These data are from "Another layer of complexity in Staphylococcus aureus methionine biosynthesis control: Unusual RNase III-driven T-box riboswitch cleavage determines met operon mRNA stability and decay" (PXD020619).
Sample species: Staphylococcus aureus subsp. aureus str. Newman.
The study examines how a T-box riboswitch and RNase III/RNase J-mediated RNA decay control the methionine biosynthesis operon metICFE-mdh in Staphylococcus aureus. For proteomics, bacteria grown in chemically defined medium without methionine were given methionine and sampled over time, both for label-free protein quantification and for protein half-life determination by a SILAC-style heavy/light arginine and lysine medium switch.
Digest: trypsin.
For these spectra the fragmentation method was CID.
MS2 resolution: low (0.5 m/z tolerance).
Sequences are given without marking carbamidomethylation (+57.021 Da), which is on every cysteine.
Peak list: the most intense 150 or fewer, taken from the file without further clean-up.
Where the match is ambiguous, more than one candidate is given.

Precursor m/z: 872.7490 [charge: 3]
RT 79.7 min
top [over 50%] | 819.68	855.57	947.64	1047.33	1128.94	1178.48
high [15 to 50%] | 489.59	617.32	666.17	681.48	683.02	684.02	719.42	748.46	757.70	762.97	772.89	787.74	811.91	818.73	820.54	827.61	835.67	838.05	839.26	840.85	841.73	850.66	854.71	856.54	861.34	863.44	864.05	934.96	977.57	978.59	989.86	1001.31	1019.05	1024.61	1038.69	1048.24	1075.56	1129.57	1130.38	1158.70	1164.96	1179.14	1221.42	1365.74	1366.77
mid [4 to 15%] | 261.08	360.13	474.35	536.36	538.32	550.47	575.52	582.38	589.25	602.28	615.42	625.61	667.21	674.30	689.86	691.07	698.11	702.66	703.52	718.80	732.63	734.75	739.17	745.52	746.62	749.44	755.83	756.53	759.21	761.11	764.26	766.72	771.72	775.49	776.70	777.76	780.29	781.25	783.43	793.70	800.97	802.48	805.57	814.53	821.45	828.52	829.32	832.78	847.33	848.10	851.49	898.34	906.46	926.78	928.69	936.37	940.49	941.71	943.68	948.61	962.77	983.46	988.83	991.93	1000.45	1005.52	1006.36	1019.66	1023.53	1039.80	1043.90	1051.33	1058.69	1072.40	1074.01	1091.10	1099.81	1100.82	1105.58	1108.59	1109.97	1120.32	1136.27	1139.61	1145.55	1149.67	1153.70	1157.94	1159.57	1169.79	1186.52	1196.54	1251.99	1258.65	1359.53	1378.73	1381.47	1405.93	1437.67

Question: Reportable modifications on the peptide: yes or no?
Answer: The answer is no.

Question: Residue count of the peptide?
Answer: Peptide length = 21 residues.

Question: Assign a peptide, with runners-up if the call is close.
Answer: MKQQNYINETQYQQAMSQLNR
ID confidence: 0.99

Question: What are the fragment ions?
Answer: 474.35 is y8++ | 575.52 is b9++ | 617.32 is y5 | 748.46 is y6 | 749.44 is y6 isotope | 771.72 is b12++ | 775.49 is b6-H2O | 819.68 is y7 | 820.54 is y7 isotope | 835.67 is b13++ | 906.46 is b7 | 947.64 is y8 | 948.61 is y8 isotope | 1051.33 is y17++ | 1075.56 is y9 | 1149.67 is b9 | 1179.14 is y19++ | 1378.73 is b11